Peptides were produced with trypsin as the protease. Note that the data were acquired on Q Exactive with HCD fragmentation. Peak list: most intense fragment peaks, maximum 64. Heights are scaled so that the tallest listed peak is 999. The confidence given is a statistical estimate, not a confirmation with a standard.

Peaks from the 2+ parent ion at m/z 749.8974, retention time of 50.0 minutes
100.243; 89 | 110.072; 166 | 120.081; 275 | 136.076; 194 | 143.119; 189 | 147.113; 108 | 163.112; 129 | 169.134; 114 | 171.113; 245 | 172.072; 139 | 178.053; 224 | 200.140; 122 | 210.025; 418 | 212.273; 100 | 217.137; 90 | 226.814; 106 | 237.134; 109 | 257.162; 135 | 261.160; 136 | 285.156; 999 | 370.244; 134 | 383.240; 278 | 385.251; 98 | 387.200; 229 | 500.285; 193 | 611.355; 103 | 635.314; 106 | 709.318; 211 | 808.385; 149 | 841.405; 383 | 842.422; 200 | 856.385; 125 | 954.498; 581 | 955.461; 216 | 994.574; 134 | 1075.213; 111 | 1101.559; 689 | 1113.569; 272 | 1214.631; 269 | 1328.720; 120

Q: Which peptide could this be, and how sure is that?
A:
- LGNLFLDDDLHVK (secure, 99%)

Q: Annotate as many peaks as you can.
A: {"y1+ +K": 147.11, "y3+ +HV": 383.24, "y5+ +DL": 611.36, "y7+ +DD": 841.41, "y8+ +L": 954.50, "y9+ +F": 1101.56, "y10+ +L": 1214.63, "b2+ +LG": 171.11, "b3+ +N": 285.16, "a2+": 143.12, "a3+": 257.16, "internal GN": 172.07, "internal HV": 237.13, "internal LF": 261.16, "imm(H)": 110.07, "imm(F)": 120.08}